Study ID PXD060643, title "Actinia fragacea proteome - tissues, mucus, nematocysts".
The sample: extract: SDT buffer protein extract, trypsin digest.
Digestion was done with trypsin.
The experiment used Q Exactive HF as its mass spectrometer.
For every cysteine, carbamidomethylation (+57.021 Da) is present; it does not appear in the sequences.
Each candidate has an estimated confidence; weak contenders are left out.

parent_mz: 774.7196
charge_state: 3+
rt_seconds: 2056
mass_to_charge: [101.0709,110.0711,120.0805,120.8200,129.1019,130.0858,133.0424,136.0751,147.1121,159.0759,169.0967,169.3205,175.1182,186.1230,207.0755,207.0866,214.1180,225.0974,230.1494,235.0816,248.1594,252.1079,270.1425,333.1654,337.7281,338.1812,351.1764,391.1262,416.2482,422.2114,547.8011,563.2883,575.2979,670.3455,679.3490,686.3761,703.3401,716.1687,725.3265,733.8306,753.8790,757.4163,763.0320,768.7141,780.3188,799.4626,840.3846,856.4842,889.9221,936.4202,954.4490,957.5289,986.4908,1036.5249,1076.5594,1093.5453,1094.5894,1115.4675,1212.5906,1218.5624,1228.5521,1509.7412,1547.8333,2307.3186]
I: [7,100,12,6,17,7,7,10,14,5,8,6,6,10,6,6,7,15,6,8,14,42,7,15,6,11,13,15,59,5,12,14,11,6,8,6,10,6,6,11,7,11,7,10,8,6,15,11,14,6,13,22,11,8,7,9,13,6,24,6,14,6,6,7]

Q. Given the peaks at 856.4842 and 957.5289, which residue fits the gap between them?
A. The observed gap, 101.0447, agrees with the residue mass of threonine (T), 101.0477.

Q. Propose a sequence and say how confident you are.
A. HNVANEDSFTLHTVNVQPATK
Confidence: 0.99

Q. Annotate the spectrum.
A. 101.07 -> immonium Q | 110.07 -> immonium H | 120.08 -> immonium F | 129.10 -> y1-18 | 130.09 -> y1-17 | 147.11 -> y1 | 169.10 -> int PA | 186.12 -> int NV-28 | 214.12 -> int NV | 230.15 -> y2-18 | 235.08 -> b2-17 | 248.16 -> y2 | 252.11 -> b2 | 270.14 -> int PAT | 333.17 -> b3-18 | 338.18 -> int HTV | 351.18 -> b3 | 416.25 -> y4 | 422.21 -> b4 | 547.80 -> y10(2+) | 725.33 -> b13-17(2+) | 733.83 -> b13(2+) | 757.42 -> y7 | 768.71 -> precursor-18(3+) | 780.32 -> b7 | 840.38 -> b15(2+) | 856.48 -> y8 | 889.92 -> b16(2+) | 957.53 -> y9 | 986.49 -> y18(2+) | 1094.59 -> y10 | 1115.47 -> b10 | 1228.55 -> b11

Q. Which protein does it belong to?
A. Uncharacterized protein LOC116298962 (LOC116298962, A0A6P8I4C0, Actinia tenebrosa), residues 192 to 212.

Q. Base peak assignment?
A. m/z 110.0711 corresponds to immonium H, i.e. the immonium ion of histidine.